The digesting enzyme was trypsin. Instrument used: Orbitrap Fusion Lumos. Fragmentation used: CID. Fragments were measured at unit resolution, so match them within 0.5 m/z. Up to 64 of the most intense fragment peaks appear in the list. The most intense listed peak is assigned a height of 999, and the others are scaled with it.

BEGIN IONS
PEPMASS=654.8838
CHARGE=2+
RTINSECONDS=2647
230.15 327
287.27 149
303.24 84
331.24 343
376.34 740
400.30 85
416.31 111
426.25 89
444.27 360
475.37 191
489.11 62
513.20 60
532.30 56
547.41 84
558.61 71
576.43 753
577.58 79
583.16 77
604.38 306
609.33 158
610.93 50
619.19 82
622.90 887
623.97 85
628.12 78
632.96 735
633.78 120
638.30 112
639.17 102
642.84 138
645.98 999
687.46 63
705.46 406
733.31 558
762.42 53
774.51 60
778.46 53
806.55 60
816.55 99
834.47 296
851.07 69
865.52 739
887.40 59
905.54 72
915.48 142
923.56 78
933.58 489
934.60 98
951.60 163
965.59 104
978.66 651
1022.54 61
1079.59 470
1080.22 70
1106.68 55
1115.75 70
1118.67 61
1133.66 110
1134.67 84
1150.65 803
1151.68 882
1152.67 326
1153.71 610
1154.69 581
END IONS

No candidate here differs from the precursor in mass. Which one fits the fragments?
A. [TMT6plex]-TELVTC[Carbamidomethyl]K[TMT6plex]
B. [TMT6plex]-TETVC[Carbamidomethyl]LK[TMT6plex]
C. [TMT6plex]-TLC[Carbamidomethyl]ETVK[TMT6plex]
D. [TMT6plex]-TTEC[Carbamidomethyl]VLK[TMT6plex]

The answer is C. b and y ion matches: 4 for A, 5 for B, 12 for C and 5 for D.

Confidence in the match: 99%
Assignments:
376.34 → y1
475.37 → y2
576.43 → y3
705.46 → y4
865.52 → y5
978.66 → y6
331.24 → b1
444.27 → b2
604.38 → b3
733.31 → b4
834.47 → b5
933.58 → b6
687.46 → y4-H2O
426.25 → b2-H2O
816.55 → b5-H2O
915.48 → b6-H2O
303.24 → a1
416.31 → a2
806.55 → a5
905.54 → a6
645.98 → parent-H2O²⁺
577.58 → y3 M+1
934.60 → b6 M+1